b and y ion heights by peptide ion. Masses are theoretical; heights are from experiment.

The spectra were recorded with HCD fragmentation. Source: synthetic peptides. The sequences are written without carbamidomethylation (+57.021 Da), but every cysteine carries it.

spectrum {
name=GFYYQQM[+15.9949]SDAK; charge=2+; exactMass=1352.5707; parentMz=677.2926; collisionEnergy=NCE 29
m/z & Rel. Int. & ion \\
147.113 & 13 & y1 \\
205.097 & 47 & b2 \\
218.150 & 36 & y2 \\
333.177 & 10 & y3 \\
368.160 & 82 & b3 \\
412.184 & 12 & y7++ \\
420.209 & 26 & y4 \\
493.716 & 27 & y8++ \\
531.224 & 7 & b4 \\
567.244 & 39 & y5 \\
575.248 & 32 & y9++ \\
648.782 & 2 & y10++ \\
659.282 & 4 & b5 \\
695.303 & 61 & y6 \\
787.341 & 3 & b6 \\
823.361 & 84 & y7 \\
934.376 & 1 & b7 \\
986.425 & 100 & y8 \\
1149.488 & 31 & y9 \\
}

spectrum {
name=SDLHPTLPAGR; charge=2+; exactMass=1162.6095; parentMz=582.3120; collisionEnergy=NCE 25
m/z & Rel. Int. & ion \\
356.211 & 3 & y7++ \\
400.230 & 7 & y4 \\
424.741 & 25 & y8++ \\
453.209 & 56 & b4 \\
481.283 & 30 & y9++ \\
513.314 & 2 & y5 \\
538.796 & 1 & y10++ \\
550.262 & 1 & b5 \\
614.362 & 4 & y6 \\
711.415 & 100 & y7 \\
764.394 & 2 & b7 \\
848.474 & 2 & y8 \\
}

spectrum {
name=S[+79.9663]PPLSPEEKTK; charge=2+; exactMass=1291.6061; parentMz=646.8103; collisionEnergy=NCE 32
m/z & Rel. Int. & ion \\
147.113 & 15 & y1 \\
248.160 & 16 & y2 \\
366.200 & 3 & y6++ \\
376.255 & 12 & y3 \\
505.298 & 9 & y4 \\
514.785 & 33 & y9++ \\
563.311 & 72 & y10++ \\
634.341 & 3 & y5 \\
731.393 & 68 & y6 \\
818.425 & 80 & y7 \\
931.509 & 84 & y8 \\
1028.562 & 100 & y9 \\
}

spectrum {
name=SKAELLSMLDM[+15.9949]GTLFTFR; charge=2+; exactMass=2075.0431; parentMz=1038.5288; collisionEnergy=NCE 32
m/z & Rel. Int. & ion \\
175.119 & 65 & y1 \\
216.134 & 49 & b2 \\
287.171 & 26 & b3 \\
322.187 & 28 & y2 \\
416.214 & 35 & b4 \\
423.235 & 35 & y3 \\
529.298 & 56 & b5 \\
570.303 & 35 & y4 \\
642.382 & 28 & b6 \\
683.388 & 19 & y5 \\
729.414 & 21 & b7 \\
784.435 & 12 & y6 \\
841.457 & 40 & y7 \\
860.455 & 19 & b8 \\
973.539 & 9 & b9 \\
988.492 & 51 & y8 \\
1088.566 & 16 & b10 \\
1103.519 & 47 & y9 \\
1216.603 & 42 & y10 \\
1347.644 & 44 & y11 \\
1434.676 & 100 & y12 \\
1547.760 & 47 & y13 \\
1660.844 & 23 & y14 \\
1860.923 & 12 & y16 \\
}

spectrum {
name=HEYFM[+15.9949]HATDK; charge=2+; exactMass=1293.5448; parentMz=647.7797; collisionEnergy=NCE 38
m/z & Rel. Int. & ion \\
147.113 & 24 & y1 \\
262.140 & 32 & y2 \\
267.109 & 100 & b2 \\
363.187 & 31 & y3 \\
430.172 & 22 & b3 \\
431.171 & 26 & b6++ \\
434.225 & 24 & y4 \\
466.690 & 7 & b7++ \\
571.283 & 19 & y5 \\
577.241 & 11 & b4 \\
718.319 & 6 & y6 \\
724.276 & 20 & b5 \\
861.335 & 4 & b6 \\
865.387 & 3 & y7 \\
932.372 & 3 & b7 \\
1028.451 & 10 & y8 \\
1157.493 & 7 & y9 \\
}

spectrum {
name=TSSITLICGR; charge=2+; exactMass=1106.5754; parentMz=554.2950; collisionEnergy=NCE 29
m/z & Rel. Int. & ion \\
175.119 & 4 & y1 \\
189.087 & 19 & b2 \\
232.140 & 4 & y2 \\
276.119 & 9 & b3 \\
360.197 & 1 & y6++ \\
389.203 & 1 & b4 \\
392.171 & 22 & y3 \\
490.251 & 2 & b5 \\
505.255 & 42 & y4 \\
603.335 & 1 & b6 \\
618.339 & 35 & y5 \\
719.387 & 100 & y6 \\
832.471 & 21 & y7 \\
919.503 & 39 & y8 \\
1006.535 & 3 & y9 \\
}

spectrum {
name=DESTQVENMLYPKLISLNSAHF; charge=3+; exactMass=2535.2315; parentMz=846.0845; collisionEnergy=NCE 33
m/z & Rel. Int. & ion \\
166.086 & 7 & y1 \\
245.077 & 100 & b2 \\
303.145 & 74 & y2 \\
332.109 & 24 & b3 \\
374.182 & 8 & y3 \\
433.157 & 5 & b4 \\
461.214 & 9 & y4 \\
561.215 & 5 & b5 \\
565.322 & 7 & y10++ \\
575.257 & 14 & y5 \\
613.848 & 29 & y11++ \\
660.284 & 6 & b6 \\
688.341 & 10 & y6 \\
695.380 & 22 & y12++ \\
751.922 & 5 & y13++ \\
775.373 & 34 & y7 \\
817.442 & 7 & y14++ \\
874.464 & 15 & y15++ \\
888.457 & 20 & y8 \\
938.985 & 27 & y16++ \\
988.519 & 27 & y17++ \\
1001.541 & 16 & y9 \\
1052.548 & 11 & y18++ \\
1103.072 & 5 & y19++ \\
1129.636 & 7 & y10 \\
1146.588 & 5 & y20++ \\
1226.689 & 52 & y11 \\
1389.753 & 13 & y12 \\
}

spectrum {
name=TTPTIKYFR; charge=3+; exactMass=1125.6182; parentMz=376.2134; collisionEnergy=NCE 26
m/z & Rel. Int. & ion \\
203.103 & 26 & b2 \\
243.129 & 2 & y3++ \\
307.176 & 7 & y4++ \\
322.187 & 11 & y2 \\
363.719 & 5 & y5++ \\
414.242 & 24 & y6++ \\
462.769 & 100 & y7++ \\
485.251 & 45 & y3 \\
513.293 & 11 & y8++ \\
613.346 & 49 & y4 \\
726.430 & 39 & y5 \\
827.477 & 33 & y6 \\
}

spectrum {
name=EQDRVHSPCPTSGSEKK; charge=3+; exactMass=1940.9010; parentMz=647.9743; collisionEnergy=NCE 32
m/z & Rel. Int. & ion \\
147.113 & 19 & y1 \\
275.208 & 18 & y2 \\
383.186 & 27 & b6++ \\
417.222 & 22 & y8++ \\
426.702 & 34 & b7++ \\
475.228 & 5 & b8++ \\
497.237 & 13 & y9++ \\
529.237 & 5 & b4 \\
545.763 & 38 & y10++ \\
548.304 & 6 & y5 \\
555.243 & 39 & b9++ \\
589.280 & 20 & y11++ \\
628.305 & 8 & b5 \\
635.336 & 15 & y6 \\
736.384 & 9 & y7 \\
765.364 & 35 & b6 \\
769.836 & 5 & b14++ \\
833.436 & 100 & y8 \\
852.396 & 50 & b7 \\
898.405 & 7 & b16++ \\
993.467 & 12 & y9 \\
1090.520 & 26 & y10 \\
1109.479 & 10 & b9 \\
1177.552 & 6 & y11 \\
}

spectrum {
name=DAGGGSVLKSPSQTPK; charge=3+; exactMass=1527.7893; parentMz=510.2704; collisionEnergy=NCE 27
m/z & Rel. Int. & ion \\
187.071 & 18 & b2 \\
244.093 & 2 & b3 \\
244.166 & 4 & y2 \\
329.182 & 2 & y6++ \\
436.745 & 1 & y8++ \\
493.287 & 2 & y9++ \\
542.822 & 2 & y10++ \\
586.338 & 2 & y11++ \\
614.848 & 5 & y12++ \\
643.359 & 12 & y13++ \\
657.357 & 5 & y6 \\
671.870 & 100 & y14++ \\
707.388 & 2 & y15++ \\
744.389 & 5 & y7 \\
872.484 & 2 & y8 \\
985.568 & 1 & y9 \\
}

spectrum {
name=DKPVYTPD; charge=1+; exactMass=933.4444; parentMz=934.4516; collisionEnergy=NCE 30
m/z & Rel. Int. & ion \\
231.098 & 62 & y2 \\
244.129 & 14 & b2 \\
332.145 & 34 & y3 \\
341.182 & 11 & b3 \\
440.250 & 39 & b4 \\
603.314 & 41 & b5 \\
691.330 & 65 & y6 \\
704.361 & 100 & b6 \\
819.425 & 12 & y7 \\
}

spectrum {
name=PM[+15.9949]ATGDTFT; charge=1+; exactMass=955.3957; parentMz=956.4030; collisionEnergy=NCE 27
m/z & Rel. Int. & ion \\
245.095 & 51 & b2 \\
267.134 & 3 & y2 \\
316.133 & 50 & b3 \\
368.182 & 2 & y3 \\
417.180 & 45 & b4 \\
474.202 & 12 & b5 \\
540.230 & 2 & y5 \\
589.229 & 100 & b6 \\
641.278 & 15 & y6 \\
690.276 & 22 & b7 \\
712.315 & 22 & y7 \\
837.345 & 29 & b8 \\
859.350 & 5 & y8 \\
}

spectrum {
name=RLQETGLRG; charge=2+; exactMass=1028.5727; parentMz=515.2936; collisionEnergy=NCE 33
m/z & Rel. Int. & ion \\
232.140 & 8 & y2 \\
270.192 & 9 & b2 \\
314.674 & 3 & b5++ \\
343.185 & 3 & b6++ \\
345.224 & 3 & y3 \\
398.251 & 19 & b3 \\
399.727 & 2 & b7++ \\
402.246 & 11 & y4 \\
477.778 & 81 & b8++ \\
503.294 & 78 & y5 \\
527.294 & 64 & b4 \\
628.341 & 23 & b5 \\
632.336 & 27 & y6 \\
685.363 & 100 & b6 \\
760.395 & 62 & y7 \\
798.447 & 67 & b7 \\
873.479 & 59 & y8 \\
}

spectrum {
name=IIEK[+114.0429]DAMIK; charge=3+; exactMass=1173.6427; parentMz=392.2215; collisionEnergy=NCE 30
m/z & Rel. Int. & ion \\
147.113 & 100 & y1 \\
227.175 & 33 & b2 \\
260.197 & 54 & y2 \\
356.218 & 2 & b3 \\
391.237 & 33 & y3 \\
410.223 & 7 & y6++ \\
462.274 & 51 & y4 \\
531.287 & 13 & y8++ \\
577.301 & 74 & y5 \\
819.439 & 27 & y6 \\
948.482 & 28 & y7 \\
}